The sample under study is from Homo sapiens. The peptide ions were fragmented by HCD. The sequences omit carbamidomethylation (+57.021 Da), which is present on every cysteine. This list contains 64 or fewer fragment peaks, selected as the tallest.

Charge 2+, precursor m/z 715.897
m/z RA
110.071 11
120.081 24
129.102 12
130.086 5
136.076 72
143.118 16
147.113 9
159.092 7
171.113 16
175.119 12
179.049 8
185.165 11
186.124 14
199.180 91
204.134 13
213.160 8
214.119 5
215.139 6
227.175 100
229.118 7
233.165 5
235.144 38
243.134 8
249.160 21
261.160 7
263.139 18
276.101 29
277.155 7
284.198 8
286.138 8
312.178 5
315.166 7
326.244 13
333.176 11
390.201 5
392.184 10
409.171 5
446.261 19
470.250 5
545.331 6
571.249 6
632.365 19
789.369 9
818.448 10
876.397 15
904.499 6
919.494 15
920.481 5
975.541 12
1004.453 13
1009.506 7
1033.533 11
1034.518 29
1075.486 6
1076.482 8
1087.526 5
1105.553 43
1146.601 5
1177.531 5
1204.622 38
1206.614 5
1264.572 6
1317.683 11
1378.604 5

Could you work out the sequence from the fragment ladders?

Precursor (2+) at m/z 715.897: neutral mass 1429.779 Da.

From a start of water plus a proton (19.018), the y ions read from the C-terminal end:
y1 147.113: +128.095 = K
y2 204.134: +57.021 = G
y3 333.176: +129.042 = E
y4 446.261: +113.085 = L/I
y5 545.331: +99.070 = V
y6 632.365: +87.034 = S
y7 818.448: +186.083 = W
y8 919.494: +101.046 = T
y9 1034.518: +115.024 = D
y10 1105.553: +71.035 = A
y11 1204.622: +99.069 = V
How far from the last y ion to MH+? 226.16 = perhaps L/I + L/I

The b series is read from the N-terminus and starts from a proton (1.007):
b2 227.175: +226.168 = perhaps L/I + L/I
b3 326.244: +99.069 = V

Combined: <226.168>VADTWSVLEGK. These steps give only the mass of each gap. Each L may be isoleucine.

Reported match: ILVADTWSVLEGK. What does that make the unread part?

- IL: calculated 226.168, observed 226.168
Whole peptide: calculated 1429.782 Da, measured 1429.779.

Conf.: 99%
Marked peaks:
y1-H2O	129.102
y1-NH3	130.086
internal-VA-CO	143.118
y1	147.113
immonium W	159.092
internal-VA	171.113
internal-LV-CO	185.165
y2-H2O	186.124
a2	199.180
y2	204.134
internal-LV	213.160
internal-LE-CO	215.139
b2	227.175
internal-LE	243.134
internal-LVA	284.198
internal-VAD	286.138
y3-H2O	315.166
b3	326.244
y3	333.176
y4	446.261
y5	545.331
y6	632.365
y7	818.448
y8	919.494
y9	1034.518
y10	1105.553
y11	1204.622